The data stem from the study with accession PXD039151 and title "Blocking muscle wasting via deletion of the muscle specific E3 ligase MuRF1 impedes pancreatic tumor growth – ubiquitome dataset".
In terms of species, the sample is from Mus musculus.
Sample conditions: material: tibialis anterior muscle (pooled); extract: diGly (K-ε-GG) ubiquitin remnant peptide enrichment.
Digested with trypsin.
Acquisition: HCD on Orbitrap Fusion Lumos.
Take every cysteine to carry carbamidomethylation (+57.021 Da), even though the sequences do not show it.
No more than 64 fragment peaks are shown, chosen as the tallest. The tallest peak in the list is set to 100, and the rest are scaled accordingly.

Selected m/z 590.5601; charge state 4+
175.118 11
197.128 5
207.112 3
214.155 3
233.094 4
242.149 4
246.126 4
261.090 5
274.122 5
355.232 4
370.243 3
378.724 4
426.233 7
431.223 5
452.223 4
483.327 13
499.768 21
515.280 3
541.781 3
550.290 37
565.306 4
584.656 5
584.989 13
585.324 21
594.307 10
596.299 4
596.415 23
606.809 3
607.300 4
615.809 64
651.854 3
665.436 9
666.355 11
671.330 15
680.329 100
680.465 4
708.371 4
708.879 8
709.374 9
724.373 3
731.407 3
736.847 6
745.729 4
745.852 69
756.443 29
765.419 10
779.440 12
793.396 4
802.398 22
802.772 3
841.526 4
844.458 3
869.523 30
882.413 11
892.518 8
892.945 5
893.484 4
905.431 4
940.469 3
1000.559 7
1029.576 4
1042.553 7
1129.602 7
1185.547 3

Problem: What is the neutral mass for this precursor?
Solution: From (m/z − 1.00728) × 4 we get 2358.211 Da.

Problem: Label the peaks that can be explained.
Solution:
- y_1 +R, 175.118
- y_5, 594.307
- y_7^2 +TR, 426.233
- y_8^2 +F, 499.768
- y_9^2 +T, 550.290
- y_10^2 +M, 615.809
- y_11^2 +E, 680.329
- y_12^2 +M, 745.852
- y_13^2 +L, 802.398
- y_14^2 +C, 882.413
- b_3 +KIQ, 370.243
- b_4 +L, 483.327
- b_5 +L, 596.415
- b_6 +C, 756.443
- b_6^2, 378.724
- b_7 +L, 869.523
- b_8 +M, 1000.559
- b_9 +E, 1129.602
- b_9^2, 565.306
- y_9-NH3^2, 541.781
- y_10-H2O^2, 606.809
- y_10-NH3^2, 607.300
- y_11-H2O^2, 671.330
- y_12-H2O^2, 736.847
- y_13-H2O^2, 793.396
- a_7, 841.526
- IQ-CO internal, 214.155
- MT internal, 233.094
- IQ internal, 242.149
- LC-CO internal, 246.126
- ME internal, 261.090
- LC internal, 274.122
- IQL internal, 355.232

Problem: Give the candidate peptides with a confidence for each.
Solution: KIQLLCLMEMTFTRPANHR
P(correct): 99%

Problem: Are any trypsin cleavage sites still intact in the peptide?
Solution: No cut occurred after K1, so the count is 1.

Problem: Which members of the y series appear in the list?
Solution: y1, y5, y7, y8, y9, y10, y11, y12, y13 and y14.